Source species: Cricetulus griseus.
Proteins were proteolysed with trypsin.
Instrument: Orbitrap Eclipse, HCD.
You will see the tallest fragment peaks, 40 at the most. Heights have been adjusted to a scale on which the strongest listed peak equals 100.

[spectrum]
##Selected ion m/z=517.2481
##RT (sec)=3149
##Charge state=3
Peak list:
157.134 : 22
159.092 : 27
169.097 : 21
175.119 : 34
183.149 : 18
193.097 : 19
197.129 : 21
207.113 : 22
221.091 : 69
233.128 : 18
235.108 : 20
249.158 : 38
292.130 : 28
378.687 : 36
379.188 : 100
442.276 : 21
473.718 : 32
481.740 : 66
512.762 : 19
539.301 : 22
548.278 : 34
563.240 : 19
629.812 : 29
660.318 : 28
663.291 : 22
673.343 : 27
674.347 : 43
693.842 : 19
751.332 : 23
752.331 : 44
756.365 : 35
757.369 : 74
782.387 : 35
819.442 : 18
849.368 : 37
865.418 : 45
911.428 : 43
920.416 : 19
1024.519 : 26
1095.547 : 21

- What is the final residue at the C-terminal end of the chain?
  That is arginine (R).

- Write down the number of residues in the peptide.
  13 residues long.

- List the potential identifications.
  YGAYALENEHLNR
Reliability: very high

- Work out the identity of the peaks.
  m/z 175.119: y1
m/z 539.301: y4
m/z 782.387: y6
m/z 911.428: y7
m/z 1024.519: y8
m/z 512.762: y8++
m/z 1095.547: y9
m/z 548.278: y9++
m/z 629.812: y10++
m/z 693.842: y12++
m/z 221.091: b2
m/z 292.130: b3
m/z 193.097: a2

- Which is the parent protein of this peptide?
  NADP-retinol dehydrogenase (H671_5g13949, A0A061I382), residues 411 to 423 (shared; other genes: 2).

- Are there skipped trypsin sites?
  The peptide contains none.

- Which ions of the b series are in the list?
  b2 and b3.

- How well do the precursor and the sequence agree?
  Compared with the calculated m/z (517.2513), the error amounts to -6.2 ppm.